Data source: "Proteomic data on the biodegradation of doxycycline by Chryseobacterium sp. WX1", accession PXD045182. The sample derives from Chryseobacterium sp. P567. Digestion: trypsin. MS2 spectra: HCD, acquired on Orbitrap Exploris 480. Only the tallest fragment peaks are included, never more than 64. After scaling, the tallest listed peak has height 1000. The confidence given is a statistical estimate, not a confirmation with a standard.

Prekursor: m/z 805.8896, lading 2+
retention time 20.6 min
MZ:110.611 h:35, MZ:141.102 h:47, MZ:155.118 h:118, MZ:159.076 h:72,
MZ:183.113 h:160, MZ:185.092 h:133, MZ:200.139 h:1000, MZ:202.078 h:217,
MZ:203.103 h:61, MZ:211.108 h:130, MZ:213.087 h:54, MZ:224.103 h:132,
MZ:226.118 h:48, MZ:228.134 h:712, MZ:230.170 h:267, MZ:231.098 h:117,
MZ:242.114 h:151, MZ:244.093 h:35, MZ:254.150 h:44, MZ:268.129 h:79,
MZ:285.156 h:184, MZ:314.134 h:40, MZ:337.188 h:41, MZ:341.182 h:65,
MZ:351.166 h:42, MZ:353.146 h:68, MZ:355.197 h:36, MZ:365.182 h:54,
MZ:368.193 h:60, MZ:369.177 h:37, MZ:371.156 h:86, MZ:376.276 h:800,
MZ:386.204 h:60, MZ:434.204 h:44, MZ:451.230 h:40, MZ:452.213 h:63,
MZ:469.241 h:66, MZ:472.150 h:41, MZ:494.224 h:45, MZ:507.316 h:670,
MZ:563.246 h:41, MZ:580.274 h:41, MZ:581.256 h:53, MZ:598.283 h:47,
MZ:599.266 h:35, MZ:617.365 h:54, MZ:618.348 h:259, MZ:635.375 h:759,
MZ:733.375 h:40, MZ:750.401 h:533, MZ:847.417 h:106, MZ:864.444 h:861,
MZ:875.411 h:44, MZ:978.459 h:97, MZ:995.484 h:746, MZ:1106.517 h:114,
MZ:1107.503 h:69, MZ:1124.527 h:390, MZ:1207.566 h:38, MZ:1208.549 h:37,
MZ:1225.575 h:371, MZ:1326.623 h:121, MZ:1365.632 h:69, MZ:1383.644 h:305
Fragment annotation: 376.276 -> y1 +K(+229.16); 507.316 -> y2 +M; 635.375 -> y3 +Q; 750.401 -> y4 +D; 864.444 -> y5 +N; 995.484 -> y6 +M; 1124.527 -> y7 +E; 1225.575 -> y8 +T; 1326.623 -> y9 +T; 1383.644 -> y10 +G; 228.134 -> b2 +NL; 285.156 -> b3 +G; 386.204 -> b4 +T; 617.365 -> y3-18; 618.348 -> y3-17; 733.375 -> y4-17; 847.417 -> y5-17; 978.459 -> y6-17; 1106.517 -> y7-18; 1107.503 -> y7-17; 1207.566 -> y8-18; 1208.549 -> y8-17; 1365.632 -> y10-18; 211.108 -> b2-17; 268.129 -> b3-17; 368.193 -> b4-18; 369.177 -> b4-17; 469.241 -> b5-18; 598.283 -> b6-18; 599.266 -> b6-17; 200.139 -> a2; 159.076 -> int GT; 185.092 -> int TT-18; 203.103 -> int TT; 213.087 -> int TE-18; 231.098 -> int TE; 244.093 -> int DQ; 230.170 -> whole tag
Call: NLGTTEMNDQMK(+229.16)
Probability: 99%
Modifications: a TMT 6/10/11-plex tag on K12 | Elemental formula: C62[13C]4H112N17[15N]O24S2 | Share of listed intensity explained: 84% | Bond coverage: 10 of 11 | Neutral mass: 1609.765 Da